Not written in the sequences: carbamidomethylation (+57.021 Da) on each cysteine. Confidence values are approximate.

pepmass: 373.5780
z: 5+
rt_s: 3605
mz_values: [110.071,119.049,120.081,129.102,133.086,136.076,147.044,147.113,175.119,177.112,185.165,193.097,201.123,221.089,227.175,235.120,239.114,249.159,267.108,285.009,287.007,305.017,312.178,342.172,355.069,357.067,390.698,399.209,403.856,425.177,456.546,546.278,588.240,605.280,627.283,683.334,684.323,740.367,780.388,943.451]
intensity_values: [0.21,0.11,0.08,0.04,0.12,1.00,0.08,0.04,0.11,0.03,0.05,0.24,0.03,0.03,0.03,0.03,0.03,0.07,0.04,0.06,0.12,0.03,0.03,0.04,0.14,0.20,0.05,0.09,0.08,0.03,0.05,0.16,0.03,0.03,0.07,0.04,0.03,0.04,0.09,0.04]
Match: YGYIGTHEYPHFSHR (prob. 99%)
Molecular formula: C87H114N24O23 | Error: +2.5 ppm | Matched intensity: 66% | Bonds covered: 10 of 14 | Species: Homo sapiens | Precursor neutral mass: 1862.854 Da | Residues the ladder does not order: Y1-G2, Y3-I4, G5-T6, H7-E8
Identified fragments: 110.071 is H immonium; 120.081 is F immonium; 136.076 is Y immonium; 175.119 is y1; 193.097 is a2; 221.089 is b2; 235.120 is PH internal; 239.114 is TH internal; 267.108 is HE internal; 312.178 is y2; 342.172 is y5++; 390.698 is y6++; 399.209 is y3; 403.856 is y9+++; 425.177 is GTHE internal; 456.546 is y11+++; 546.278 is y4; 605.280 is y9++; 683.334 is y5; 780.388 is y6; 943.451 is y7

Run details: Sampled organism(s): Homo sapiens. The sample: material: breast tumour tissue (FFPE) spiked with super-SILAC mix. Cleaved with trypsin. Method used for fragmentation: HCD.